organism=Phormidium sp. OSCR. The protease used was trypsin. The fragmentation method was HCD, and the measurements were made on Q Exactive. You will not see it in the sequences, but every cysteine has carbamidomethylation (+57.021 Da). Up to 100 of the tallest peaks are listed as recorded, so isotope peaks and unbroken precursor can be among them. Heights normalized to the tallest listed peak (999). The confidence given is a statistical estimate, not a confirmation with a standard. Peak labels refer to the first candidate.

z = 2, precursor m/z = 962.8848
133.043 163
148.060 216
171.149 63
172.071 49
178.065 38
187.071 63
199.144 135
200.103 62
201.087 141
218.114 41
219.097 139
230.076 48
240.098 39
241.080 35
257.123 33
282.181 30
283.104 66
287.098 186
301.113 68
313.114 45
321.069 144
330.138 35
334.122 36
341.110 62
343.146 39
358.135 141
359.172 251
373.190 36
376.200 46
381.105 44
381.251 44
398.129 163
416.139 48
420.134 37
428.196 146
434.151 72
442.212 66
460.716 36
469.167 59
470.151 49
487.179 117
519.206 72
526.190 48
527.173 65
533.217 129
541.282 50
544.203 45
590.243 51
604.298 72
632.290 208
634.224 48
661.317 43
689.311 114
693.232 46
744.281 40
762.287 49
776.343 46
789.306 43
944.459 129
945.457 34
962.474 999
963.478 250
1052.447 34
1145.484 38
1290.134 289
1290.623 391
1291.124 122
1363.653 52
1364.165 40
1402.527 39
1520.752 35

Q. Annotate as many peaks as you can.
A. C(cam) immonium = 133.043, y_1 = 148.060, a_2 = 171.149, b_2 = 199.144, y_2-H2O = 201.087, y_2 = 219.097, int. EGN-H2O = 283.104, int. GND = 287.098, int. EGN = 301.113, y_3 = 334.122, int. GNDA = 358.135, b_3 = 359.172, int. EGND = 416.139, int. VCC = 420.134, int. CCL = 434.151, y_5-H2O = 487.179, b_4 = 519.206, int. VCCL = 533.217, a_5 = 604.298, b_5 = 632.290, a_6 = 661.317, b_6 = 689.311, y_7-H2O = 744.281, y_7 = 762.287, b_7 = 776.343

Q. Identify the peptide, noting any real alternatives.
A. VVCCLGSDGSQQEGNDAE, probability 99%

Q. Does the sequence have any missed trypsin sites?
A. No missed sites.